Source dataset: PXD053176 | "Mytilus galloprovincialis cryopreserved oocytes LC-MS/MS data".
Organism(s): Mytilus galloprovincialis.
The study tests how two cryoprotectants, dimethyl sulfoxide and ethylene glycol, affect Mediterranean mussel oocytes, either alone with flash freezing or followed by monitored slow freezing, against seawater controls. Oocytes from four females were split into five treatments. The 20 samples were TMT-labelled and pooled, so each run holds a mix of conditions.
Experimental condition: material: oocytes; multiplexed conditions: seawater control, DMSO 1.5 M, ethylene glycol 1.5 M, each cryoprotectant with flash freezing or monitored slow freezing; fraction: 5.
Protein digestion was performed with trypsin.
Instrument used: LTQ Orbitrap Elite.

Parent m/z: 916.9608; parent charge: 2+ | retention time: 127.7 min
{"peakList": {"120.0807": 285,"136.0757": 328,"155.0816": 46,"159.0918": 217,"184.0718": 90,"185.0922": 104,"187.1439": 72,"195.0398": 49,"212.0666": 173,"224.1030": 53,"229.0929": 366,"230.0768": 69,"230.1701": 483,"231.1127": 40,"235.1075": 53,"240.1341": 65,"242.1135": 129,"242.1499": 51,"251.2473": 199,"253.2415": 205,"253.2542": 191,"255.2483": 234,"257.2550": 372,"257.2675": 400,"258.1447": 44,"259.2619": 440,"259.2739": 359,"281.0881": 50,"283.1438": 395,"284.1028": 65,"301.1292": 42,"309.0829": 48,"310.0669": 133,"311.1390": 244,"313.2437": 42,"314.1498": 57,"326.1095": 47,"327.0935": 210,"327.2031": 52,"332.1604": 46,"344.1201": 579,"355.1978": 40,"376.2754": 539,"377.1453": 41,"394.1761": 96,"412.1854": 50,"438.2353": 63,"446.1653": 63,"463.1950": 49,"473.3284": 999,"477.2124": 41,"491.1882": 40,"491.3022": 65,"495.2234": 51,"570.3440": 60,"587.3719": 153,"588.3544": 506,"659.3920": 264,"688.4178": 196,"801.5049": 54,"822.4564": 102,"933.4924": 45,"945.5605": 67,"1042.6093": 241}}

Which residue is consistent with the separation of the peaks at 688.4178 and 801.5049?
Delta = 113.0871; match: leucine or isoleucine (L/I) (residue mass 113.0841).

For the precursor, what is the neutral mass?
1831.907 Da, calculated as (m/z − 1.00728) × 2.

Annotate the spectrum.
376.28  y1 +K(tmt)
473.33  y2 +P
587.37  y3 +N
688.42  y4 +T
801.50  y5 +L
945.56  y7 +GS
1042.61  y8 +P
229.09  b2 +NN
344.12  b3 +D
491.19  b4 +F
570.34  y3-NH3
212.07  b2-NH3
326.11  b3-H2O
327.09  b3-NH3
463.20  a4
224.10  internal PGS-H2O
240.13  internal GSL-H2O
242.11  internal PGS
258.14  internal GSL
355.20  internal PGSL
377.15  internal NDF
120.08  imm F
159.09  imm W
230.17  cleaved tag

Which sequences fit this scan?
NNDFWNPGSLTNPK(tmt)
Certainty: very high

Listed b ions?
b2, b3 and b4.

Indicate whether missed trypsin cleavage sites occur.
No, none.

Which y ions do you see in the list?
y1, y2, y3, y4, y5, y7 and y8.

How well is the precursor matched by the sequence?
The deviation from the calculated m/z of 916.9601 is +0.8 ppm.